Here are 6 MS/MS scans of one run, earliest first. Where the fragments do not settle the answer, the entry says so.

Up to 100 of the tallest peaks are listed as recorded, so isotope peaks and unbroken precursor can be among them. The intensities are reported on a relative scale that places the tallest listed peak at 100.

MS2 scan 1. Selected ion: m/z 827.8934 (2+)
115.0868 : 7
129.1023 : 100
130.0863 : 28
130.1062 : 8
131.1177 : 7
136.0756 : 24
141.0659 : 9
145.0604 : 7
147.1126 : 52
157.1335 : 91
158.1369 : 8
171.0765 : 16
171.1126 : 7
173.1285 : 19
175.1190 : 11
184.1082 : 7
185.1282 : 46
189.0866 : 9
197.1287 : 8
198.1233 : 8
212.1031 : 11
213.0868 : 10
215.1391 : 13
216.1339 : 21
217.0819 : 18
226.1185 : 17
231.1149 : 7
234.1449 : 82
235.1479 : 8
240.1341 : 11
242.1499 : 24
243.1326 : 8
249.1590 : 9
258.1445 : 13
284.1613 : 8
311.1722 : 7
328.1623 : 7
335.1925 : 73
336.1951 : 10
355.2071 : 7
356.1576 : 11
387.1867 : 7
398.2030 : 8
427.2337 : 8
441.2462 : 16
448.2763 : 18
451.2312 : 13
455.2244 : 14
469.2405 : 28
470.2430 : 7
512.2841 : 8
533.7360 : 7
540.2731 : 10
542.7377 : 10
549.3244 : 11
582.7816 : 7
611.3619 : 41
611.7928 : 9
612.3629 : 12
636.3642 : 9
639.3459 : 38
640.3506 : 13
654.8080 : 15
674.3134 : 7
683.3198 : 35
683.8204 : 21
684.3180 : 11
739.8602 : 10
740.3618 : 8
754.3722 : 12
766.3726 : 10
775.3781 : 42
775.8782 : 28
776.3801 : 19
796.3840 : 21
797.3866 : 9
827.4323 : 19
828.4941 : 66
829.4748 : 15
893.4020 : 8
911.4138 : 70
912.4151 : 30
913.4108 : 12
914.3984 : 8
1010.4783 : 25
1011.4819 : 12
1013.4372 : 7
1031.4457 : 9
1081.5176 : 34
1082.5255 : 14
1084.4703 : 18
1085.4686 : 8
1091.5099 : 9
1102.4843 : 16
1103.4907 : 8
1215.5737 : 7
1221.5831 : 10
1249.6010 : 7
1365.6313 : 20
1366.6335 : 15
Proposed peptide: ALGSGM[Carbamidomethyl]AVDC[Carbamidomethyl]STLTSK
Confidence in the match: 70%
Competing matches: other (30%)
Marked peaks:
  147.11 y_1 +K
  234.14 y_2 +S
  335.19 y_3 +T
  448.28 y_4 +L
  549.32 y_5 +T
  796.38 y_7 +C[Carbamidomethyl]S
  911.41 y_8 +D
  1010.48 y_9 +V
  1081.52 y_10 +A
  185.13 b_2 +AL
  242.15 b_3 +G
  129.10 y_1-H2O
  130.09 y_1-NH3
  216.13 y_2-H2O
  893.40 y_8-H2O
  311.17 b_4-H2O
  157.13 a_2
  145.06 internal GS
  171.08 internal ST-H2O
  171.11 internal LG
  189.09 internal ST
  197.13 internal TL-H2O
  215.14 internal TL
  240.13 internal LGS-H2O
  258.14 internal LGS
  130.11 y_1-H2O M+1
  158.14 a_2 M+1
  235.15 y_2 M+1
  336.20 y_3 M+1
  797.39 y_7 M+1
  912.42 y_8 M+1
  913.41 y_8 M+2
  1011.48 y_9 M+1
  1082.53 y_10 M+1

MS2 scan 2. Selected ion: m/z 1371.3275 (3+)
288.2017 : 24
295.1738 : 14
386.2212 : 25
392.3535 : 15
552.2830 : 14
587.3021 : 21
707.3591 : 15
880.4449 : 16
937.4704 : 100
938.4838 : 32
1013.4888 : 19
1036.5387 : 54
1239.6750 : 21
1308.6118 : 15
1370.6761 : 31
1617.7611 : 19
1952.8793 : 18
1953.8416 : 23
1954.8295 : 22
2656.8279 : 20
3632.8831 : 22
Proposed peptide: LPC[Carbamidomethyl]SFVTHALLGSYAVQAELGDYDAEEHVGNYVSELR at M+2
Confidence in the match: 90%
Bond coverage: 9 of 36
Taxon: Homo sapiens
Marked peaks:
  288.20 y_2 +LR
  880.44 y_7
  937.47 y_8 +G
  1036.54 y_9 +V
  587.30 y_10^2 +H
  1617.76 y_14
  1952.88 y_17 +GDY
  1013.49 b_9
  1239.68 b_11 +LL

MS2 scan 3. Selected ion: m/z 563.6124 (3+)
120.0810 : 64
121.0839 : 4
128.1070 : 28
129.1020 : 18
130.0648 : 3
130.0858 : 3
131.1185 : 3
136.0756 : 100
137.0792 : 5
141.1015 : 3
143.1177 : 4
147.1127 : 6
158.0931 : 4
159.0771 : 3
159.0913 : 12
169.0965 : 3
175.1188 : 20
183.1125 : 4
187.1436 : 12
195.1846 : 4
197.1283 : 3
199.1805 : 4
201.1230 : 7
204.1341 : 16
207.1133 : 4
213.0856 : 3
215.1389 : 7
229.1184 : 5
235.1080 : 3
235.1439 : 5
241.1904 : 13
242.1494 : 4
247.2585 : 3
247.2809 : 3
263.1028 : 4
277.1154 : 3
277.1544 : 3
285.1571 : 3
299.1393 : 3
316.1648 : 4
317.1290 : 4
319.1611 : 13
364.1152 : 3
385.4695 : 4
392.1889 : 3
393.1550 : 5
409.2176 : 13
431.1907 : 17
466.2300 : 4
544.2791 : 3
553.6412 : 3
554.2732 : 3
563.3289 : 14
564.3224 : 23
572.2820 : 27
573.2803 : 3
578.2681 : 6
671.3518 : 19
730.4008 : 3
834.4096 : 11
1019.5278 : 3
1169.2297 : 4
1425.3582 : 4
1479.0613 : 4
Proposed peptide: FPAFDIYYVYSFR at M+1
Confidence in the match: 99%
Bond coverage: 7 of 12
Taxon: Homo sapiens
Marked peaks:
  175.12 y_1 +R
  409.22 y_3 +SF
  572.28 y_4 +Y
  671.35 y_5 +V
  834.41 y_6 +Y
  316.16 b_3 +FPA
  578.27 b_5 +FD
  158.09 y_1-NH3
  392.19 y_3-NH3
  554.27 y_4-H2O
  141.10 internal PA-CO
  169.10 internal PA
  201.12 internal DI-CO
  207.11 internal SF-CO
  229.12 internal DI
  235.11 internal SF
  263.10 internal FD
  277.15 internal IY
  431.19 internal PAFD
  544.28 internal PAFDI
  120.08 immonium F
  136.08 immonium Y
  121.08 immonium F M+1
  137.08 immonium Y M+1
  573.28 y_4 M+1

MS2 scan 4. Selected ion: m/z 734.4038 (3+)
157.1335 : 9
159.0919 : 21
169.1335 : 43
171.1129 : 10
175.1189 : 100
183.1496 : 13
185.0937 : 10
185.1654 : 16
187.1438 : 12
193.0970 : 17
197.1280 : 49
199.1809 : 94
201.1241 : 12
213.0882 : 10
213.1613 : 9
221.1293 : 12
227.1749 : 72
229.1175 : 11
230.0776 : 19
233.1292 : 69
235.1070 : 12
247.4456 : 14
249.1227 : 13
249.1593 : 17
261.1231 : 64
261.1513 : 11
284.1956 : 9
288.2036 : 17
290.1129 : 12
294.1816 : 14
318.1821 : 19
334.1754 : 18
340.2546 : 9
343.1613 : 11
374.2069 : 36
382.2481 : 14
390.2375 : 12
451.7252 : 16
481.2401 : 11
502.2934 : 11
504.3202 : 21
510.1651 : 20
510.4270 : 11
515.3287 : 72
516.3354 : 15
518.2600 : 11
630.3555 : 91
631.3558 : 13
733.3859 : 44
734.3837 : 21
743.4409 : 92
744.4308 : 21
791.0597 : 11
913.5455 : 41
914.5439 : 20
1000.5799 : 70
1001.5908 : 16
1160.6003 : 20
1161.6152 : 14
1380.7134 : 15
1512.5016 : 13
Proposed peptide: LLYIGFLGYC[Carbamidomethyl]SGLIDNLIR at M+1
Confidence in the match: 99%
Bond coverage: 10 of 18
Marked peaks:
  175.12 y_1 +R
  288.20 y_2 +I
  515.33 y_4 +NL
  630.36 y_5 +D
  743.44 y_6 +I
  913.55 y_8 +GL
  1000.58 y_9 +S
  1160.60 y_10 +C[Carbamidomethyl]
  227.17 b_2 +LL
  390.24 b_3 +Y
  199.18 a_2
  171.11 internal IG
  201.12 internal ID-CO
  229.12 internal ID
  230.08 internal DN
  284.20 internal GLI
  318.18 internal IGF
  334.18 internal YIG
  343.16 internal IDN
  516.34 y_4 M+1
  631.36 y_5 M+1
  914.54 y_8 M+1
  1001.59 y_9 M+1

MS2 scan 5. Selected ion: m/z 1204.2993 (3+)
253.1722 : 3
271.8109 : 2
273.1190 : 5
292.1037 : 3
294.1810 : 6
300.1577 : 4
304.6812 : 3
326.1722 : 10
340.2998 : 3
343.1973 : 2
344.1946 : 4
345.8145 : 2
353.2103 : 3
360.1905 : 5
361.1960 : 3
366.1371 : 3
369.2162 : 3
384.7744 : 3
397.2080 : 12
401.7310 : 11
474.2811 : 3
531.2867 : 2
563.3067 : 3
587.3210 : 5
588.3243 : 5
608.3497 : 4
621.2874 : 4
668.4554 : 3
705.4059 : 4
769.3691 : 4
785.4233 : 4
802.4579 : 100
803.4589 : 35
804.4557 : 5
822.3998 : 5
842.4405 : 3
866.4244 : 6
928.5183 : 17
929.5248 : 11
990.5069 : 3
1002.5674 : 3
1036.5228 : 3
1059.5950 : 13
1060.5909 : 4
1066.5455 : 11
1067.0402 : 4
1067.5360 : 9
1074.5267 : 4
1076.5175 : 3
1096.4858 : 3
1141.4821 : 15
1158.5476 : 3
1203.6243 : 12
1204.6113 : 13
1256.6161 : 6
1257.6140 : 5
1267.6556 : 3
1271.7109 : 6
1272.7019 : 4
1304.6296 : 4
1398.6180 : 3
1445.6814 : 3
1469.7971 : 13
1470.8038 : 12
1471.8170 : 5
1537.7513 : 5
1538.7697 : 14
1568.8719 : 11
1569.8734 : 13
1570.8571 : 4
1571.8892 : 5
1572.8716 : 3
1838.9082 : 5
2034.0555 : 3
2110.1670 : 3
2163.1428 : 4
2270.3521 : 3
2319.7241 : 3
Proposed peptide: AEVTGYFPLGTWYDLQTVPVEALGSLPPPPAAPR at M+1
Confidence in the match: 60%
Competing matches: other (40%)
Marked peaks:
  608.35 y_6
  304.68 y_6^2
  705.41 y_7 +P
  353.21 y_7^2
  802.46 y_8 +P
  401.73 y_8^2
  1002.57 y_10 +SL
  1059.60 y_11 +G
  1568.87 y_16
  300.16 b_3 +AEV
  621.29 b_6 +TGY
  785.42 y_8-NH3
  1304.63 b_12-H2O
  326.17 internal PVE
  343.20 internal LQT
  369.22 internal PLGT
  397.21 internal PVEA
  803.46 y_8 M+1
  804.46 y_8 M+2
  1060.59 y_11 M+1
  1569.87 y_16 M+1

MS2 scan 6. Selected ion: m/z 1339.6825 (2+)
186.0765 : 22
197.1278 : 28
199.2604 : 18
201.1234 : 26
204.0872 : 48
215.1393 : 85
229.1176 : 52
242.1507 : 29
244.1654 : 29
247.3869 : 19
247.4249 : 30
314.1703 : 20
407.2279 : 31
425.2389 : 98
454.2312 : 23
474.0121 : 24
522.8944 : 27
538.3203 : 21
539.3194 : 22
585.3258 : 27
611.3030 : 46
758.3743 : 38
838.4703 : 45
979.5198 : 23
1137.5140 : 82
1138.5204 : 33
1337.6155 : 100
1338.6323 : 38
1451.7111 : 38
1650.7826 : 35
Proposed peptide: EVLTLQETLEALSLSEYFSTFEK at M+1
Confidence in the match: 90%
Bond coverage: 6 of 22
Taxon: Homo sapiens
Marked peaks:
  611.30 y_5
  758.37 y_6 +F
  1137.51 y_9 +SEY
  1337.62 y_11 +SL
  1650.78 y_14 +EAL
  229.12 b_2 +EV
  425.24 b_4-H2O
  538.32 b_5-H2O
  201.12 a_2
  197.13 internal LT-H2O
  215.14 internal LT
  242.15 internal LQ
  314.17 internal LEA
  539.32 b_5-H2O M+1
  1138.52 y_9 M+1

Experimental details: The sample was taken from Homo sapiens. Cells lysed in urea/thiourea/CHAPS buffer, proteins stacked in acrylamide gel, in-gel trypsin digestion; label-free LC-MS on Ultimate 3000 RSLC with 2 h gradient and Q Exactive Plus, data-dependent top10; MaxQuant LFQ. Sample conditions: strain: RT-112; material: cultured cells; genotype: empty vector control; health: urothelial carcinoma; medium: DMEM GlutaMAX with 10% fetal calf serum. Protease: trypsin. Fragment ions were generated by HCD.